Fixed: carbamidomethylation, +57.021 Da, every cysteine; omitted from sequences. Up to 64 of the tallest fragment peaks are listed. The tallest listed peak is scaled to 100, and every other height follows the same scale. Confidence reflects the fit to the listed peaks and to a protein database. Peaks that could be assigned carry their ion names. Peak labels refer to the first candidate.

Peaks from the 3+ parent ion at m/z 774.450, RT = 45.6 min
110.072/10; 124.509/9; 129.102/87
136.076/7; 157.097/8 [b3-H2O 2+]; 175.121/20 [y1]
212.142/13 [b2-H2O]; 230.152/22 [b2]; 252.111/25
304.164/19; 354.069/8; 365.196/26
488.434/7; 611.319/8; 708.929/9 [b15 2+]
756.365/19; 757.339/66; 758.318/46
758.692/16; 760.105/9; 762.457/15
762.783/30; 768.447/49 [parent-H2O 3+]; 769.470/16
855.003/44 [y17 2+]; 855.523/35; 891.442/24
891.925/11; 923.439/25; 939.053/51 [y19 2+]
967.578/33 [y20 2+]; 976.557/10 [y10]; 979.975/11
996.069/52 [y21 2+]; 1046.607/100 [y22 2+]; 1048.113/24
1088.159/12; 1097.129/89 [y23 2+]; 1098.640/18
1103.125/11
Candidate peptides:
#1 KTTGGPAPVVRPAIAGVATTTSLR: 90%
PTMs: none
Monoisotopic mass: 2320.3227 Da
Matched intensity: 46%
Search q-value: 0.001
Taxon: Mus musculus
Neutral mass: 2320.328 Da

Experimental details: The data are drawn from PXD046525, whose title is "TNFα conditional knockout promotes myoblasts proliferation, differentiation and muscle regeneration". This sample is of Mus musculus origin. Recorded for this sample: material: primary myoblasts; genotype: floxed control (Tnf flox); time: 2 days differentiation; extract: nuclear protein fraction. Protease for the digest: trypsin. The mass spectrometer used was Orbitrap Exploris 480, with HCD as the fragmentation method.